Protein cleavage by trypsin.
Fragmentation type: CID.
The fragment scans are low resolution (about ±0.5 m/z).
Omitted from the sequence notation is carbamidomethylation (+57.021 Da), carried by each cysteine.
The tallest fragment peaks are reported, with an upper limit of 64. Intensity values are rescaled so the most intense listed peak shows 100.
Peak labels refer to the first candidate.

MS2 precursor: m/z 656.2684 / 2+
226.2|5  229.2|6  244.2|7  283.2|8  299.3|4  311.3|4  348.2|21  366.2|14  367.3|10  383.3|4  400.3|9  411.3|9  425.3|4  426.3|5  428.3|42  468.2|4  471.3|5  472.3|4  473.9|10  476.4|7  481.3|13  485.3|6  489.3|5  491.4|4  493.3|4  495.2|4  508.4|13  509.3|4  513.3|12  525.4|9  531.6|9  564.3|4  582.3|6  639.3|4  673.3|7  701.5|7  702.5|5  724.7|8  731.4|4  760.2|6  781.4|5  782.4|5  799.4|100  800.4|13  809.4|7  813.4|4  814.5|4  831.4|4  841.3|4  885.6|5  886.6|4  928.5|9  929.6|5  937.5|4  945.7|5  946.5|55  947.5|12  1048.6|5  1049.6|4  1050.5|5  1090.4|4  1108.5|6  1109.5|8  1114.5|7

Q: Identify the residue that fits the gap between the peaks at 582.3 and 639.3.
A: The residue mass of glycine (G) is 57.0, which matches the gap of 57.0.

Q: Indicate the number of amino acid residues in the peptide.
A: Its length is 11 residues.

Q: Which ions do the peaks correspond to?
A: y(3) 367.3; y(4) 481.3; y(5) 582.3; y(6) 639.3; y(7) 799.4; y(7)++ 400.3; y(8) 946.5; y(8)++ 473.9; y(9) 1109.5; b(3) 366.2; b(4) 513.3; b(5) 673.3; b(7) 831.4; b(9) 1108.5; y(5)-H2O 564.3; y(7)-H2O 781.4; y(7)-NH3 782.4; y(8)-H2O 928.5; b(3)-H2O 348.2; b(4)-H2O 495.2; b(7)-H2O 813.4; b(9)-H2O 1090.4; a(4) 485.3; y(7) iso1 800.4; y(8)-H2O iso1 929.6; y(8) iso1 947.5

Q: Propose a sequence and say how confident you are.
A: DSYFCGTNYGK
Reliability: firm

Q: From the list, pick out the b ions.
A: b3, b4, b5, b7 and b9.

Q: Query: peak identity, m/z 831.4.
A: The identity of the m/z 831.4 peak is b(7): the first 7 residues (DSYFCGT), charge 1+.

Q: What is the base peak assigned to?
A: Identity of m/z 799.4: y(7) - the last 7 residues (CGTNYGK), charge 1+.

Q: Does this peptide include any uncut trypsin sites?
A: None present.